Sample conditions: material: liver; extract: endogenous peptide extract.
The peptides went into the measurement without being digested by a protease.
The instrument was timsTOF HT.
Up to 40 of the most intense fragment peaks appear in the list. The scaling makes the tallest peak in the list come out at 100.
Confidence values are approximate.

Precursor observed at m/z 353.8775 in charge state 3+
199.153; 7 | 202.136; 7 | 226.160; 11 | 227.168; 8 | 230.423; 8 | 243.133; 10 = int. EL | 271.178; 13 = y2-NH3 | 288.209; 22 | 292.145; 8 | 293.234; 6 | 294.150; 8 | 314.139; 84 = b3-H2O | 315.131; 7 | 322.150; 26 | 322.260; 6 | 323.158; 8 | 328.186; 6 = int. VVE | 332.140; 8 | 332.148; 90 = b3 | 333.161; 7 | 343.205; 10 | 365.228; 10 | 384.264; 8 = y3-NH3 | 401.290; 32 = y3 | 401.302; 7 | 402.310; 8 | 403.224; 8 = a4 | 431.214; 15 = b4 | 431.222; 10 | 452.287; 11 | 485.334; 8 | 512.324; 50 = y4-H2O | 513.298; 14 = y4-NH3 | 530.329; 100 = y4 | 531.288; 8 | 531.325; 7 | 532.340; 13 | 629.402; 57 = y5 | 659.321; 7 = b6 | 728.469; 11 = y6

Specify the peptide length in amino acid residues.
9 residues in total.

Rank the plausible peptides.
HGHVVELLR (0.90)

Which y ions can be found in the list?
y3, y4, y5 and y6.